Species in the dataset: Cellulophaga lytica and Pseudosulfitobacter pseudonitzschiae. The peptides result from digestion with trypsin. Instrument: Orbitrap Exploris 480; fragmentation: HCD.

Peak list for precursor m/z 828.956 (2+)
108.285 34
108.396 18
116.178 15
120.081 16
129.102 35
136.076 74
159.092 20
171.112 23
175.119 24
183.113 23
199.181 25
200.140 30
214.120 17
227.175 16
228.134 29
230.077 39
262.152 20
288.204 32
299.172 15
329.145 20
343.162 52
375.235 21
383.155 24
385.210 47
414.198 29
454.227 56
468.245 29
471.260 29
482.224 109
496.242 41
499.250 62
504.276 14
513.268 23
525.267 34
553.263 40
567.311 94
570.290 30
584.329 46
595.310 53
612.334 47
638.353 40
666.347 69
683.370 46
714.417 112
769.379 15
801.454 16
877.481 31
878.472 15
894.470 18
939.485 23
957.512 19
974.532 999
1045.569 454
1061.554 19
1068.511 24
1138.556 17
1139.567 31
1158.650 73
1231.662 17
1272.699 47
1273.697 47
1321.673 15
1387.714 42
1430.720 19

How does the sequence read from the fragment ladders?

The precursor ion at m/z 828.956 carries charge 2+, so its neutral mass is 1655.897 Da.

y series (read from the C-terminus; start 19.018, water plus a proton):
y1 175.119: +156.101 = R
y2 262.152: +87.033 = S
y3 375.235: +113.083 = L/I
y4 504.276: +129.041 = E
y6 714.417: +210.141 = a mass that would fit L/I + P
y7 877.481: +163.064 = Y
y8 974.532: +97.051 = P
y9 1045.569: +71.037 = A
y10 1158.650: +113.081 = L/I
y11 1272.699: +114.049 = N
y12 1387.714: +115.015 = D
Beyond the last y ion, up to the whole peptide (MH+): 269.19 = a mass that would fit L/I + R

The b ions, taken from the N-terminus, build up from a proton (1.007):
b2 171.112: +170.105 = a mass that would fit A + V, or G + L/I
b4 385.210: +214.098 = a mass that would fit D + V
b5 499.250: +114.040 = N
b6 612.334: +113.084 = L/I
b7 683.370: +71.036 = A

From b 171.112, y 1387.714 and the neutral mass: 99.09 = V

These steps get as far as [170.105]VDNLAPY[210.141]ELSR, leaving the gaps open. Each L may be isoleucine.

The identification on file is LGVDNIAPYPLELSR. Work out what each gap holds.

170.105: LG, 170.106 by calculation
210.141: PL, 210.137 by calculation
Its calculated mass is 1655.888 Da, and the precursor gives 1655.897.

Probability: 99%
What each peak is: 136.076 (immonium Y), 171.112 (b2), 175.119 (y1), 200.140 (int NI-28), 228.134 (int NI), 230.077 (int DN), 262.152 (y2), 299.172 (int NIA), 329.145 (int VDN), 343.162 (int DNI), 375.235 (y3), 385.210 (b4), 414.198 (int DNIA), 471.260 (int PYPL), 482.224 (b5-17), 499.250 (b5), 504.276 (y4), 595.310 (b6-17), 612.334 (b6), 666.347 (b7-17), 683.370 (b7), 714.417 (y6), 877.481 (y7), 957.512 (y8-17), 974.532 (y8), 1045.569 (y9), 1158.650 (y10), 1272.699 (y11), 1273.697 (y11 iso1), 1387.714 (y12)